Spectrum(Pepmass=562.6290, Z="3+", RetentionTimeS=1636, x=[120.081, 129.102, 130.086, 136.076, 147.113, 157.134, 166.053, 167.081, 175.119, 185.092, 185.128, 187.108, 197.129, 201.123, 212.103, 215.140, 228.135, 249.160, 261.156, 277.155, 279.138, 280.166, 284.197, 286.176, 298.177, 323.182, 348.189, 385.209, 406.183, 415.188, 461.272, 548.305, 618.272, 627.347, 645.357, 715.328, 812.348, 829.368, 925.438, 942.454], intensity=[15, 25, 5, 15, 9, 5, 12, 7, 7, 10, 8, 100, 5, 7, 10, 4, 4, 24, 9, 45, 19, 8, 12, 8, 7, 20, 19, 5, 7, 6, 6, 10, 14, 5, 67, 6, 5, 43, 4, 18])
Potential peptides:
1. SGTKEDPNLVPSISNK (prob. 0.99)
Modified residues: none | Error: +1.2 ppm | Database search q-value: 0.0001 | Measured neutral mass: 1684.865 Da | Termini: one end was not made by the enzyme | Residues whose order the peaks leave open: S1-D6
Interpreted peaks: 129.102 is y(1)-H2O+, 130.086 is y(1)-NH3+, 147.113 is y(1)+, 167.081 is int(PS-H2O), 185.092 is int(PS), 197.129 is int(VP), 201.123 is int(SI), 212.103 is int(PN), 228.135 is int(NL), 261.156 is y(2)+, 280.166 is int(PSI-H2O), 298.177 is int(PSI), 323.182 is y(6)++, 348.189 is y(3)+, 385.209 is int(PSIS), 406.183 is b(8)-H2O++, 415.188 is b(8)++, 461.272 is y(4)+, 548.305 is y(5)+, 618.272 is b(6)+, 627.347 is y(6)-H2O+, 645.357 is y(6)+, 715.328 is b(7)+, 812.348 is b(8)-NH3+, 829.368 is b(8)+, 942.454 is b(9)+

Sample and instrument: The sample was obtained from Mus musculus. Recorded for this sample: material: kidney mitochondrial membranes; genotype: Ndufs4 knockout (-/-); health: Leigh syndrome model; time: age 4-5 weeks. Digestion protease: trypsin. Run on Q Exactive HF, fragmented with HCD.